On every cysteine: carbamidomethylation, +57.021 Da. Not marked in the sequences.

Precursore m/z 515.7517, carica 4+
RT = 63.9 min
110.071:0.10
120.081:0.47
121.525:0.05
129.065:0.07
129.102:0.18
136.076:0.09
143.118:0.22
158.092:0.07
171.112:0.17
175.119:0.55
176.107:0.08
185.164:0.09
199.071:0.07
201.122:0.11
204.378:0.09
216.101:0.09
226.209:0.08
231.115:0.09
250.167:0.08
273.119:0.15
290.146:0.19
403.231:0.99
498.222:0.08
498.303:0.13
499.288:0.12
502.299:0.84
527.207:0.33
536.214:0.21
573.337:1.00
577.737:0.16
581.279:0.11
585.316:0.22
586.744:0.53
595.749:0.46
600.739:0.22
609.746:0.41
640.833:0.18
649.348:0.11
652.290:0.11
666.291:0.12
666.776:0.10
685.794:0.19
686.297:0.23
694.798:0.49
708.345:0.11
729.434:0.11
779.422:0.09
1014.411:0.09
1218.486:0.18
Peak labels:
573.34 → y(5)+
403.23 → y(3)+
502.30 → y(4)+
175.12 → y(1)+
694.80 → b(13)++
120.08 → immonium F
609.75 → b(11)++
527.21 → b(10)-H2O++
686.30 → b(13)-H2O++ 13C
600.74 → b(11)-H2O++
143.12 → internal LG-CO
536.21 → b(10)++
290.15 → y(2)+
685.79 → b(13)-H2O++
1218.49 → b(11)+
171.11 → internal LG
273.12 → y(2)-NH3+
666.29 → b(12)++
729.43 → y(7)+
110.07 → immonium H
136.08 → immonium Y
199.07 → b(2)-H2O+
158.09 → y(1)-NH3+
Best candidate: ESSYSHHADGFLGVAVIDR (prob. 0.99)
Modified residues: none
Chemical formula: C90H134N26O30
Backbone bonds with an ion: 9 of 18
From protein: Peptidase c13 family protein (TGME49_252440, A0A125YT52)
Residues: 293-311
Species: Toxoplasma gondii
Neutral mass: 2058.978 Da

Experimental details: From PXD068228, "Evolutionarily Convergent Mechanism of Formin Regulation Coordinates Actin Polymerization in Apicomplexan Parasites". Sample: Toxoplasma gondii ME49. Sample conditions: strain: ME49; extract: in-gel tryptic digest. Digestion was done with trypsin. Note that the instrument was Orbitrap Eclipse.